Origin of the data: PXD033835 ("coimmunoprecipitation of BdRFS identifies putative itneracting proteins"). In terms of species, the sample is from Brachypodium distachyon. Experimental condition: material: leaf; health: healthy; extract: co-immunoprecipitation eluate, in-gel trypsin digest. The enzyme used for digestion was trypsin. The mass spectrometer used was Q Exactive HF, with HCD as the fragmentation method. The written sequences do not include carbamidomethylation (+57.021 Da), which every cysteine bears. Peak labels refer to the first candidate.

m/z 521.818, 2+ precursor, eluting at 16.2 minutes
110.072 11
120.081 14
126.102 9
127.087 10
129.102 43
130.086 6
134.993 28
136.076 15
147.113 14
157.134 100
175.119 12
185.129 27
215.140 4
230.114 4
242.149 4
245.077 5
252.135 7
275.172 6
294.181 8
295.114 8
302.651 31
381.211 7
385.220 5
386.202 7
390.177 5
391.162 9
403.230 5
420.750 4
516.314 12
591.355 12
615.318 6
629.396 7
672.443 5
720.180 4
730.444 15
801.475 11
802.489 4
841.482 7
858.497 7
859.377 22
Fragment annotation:
a2+ 157.134
y1-H2O+ 129.102
b2+ 185.129
y6+ 730.444
y1+ 147.113
y4+ 516.314
y7+ 858.497
y7-NH3+ 841.482
y5+ 629.396
y3-NH3+ 386.202
y2+ 275.172
y1-NH3+ 130.086
y3+ 403.230
y3-H2O+ 385.220
y7-H2O++ 420.750
int TL 215.140
int LQ 242.149
int QT 230.114
What it could be: {"ALQTLLQQK": "confident, 99%"}
Modified residues: none
Calculated mass: 1041.6182 Da
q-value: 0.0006
Species: Brachypodium distachyon
Precursor neutral mass: 1041.621 Da
Order not fixed by the main ion series: A1-L2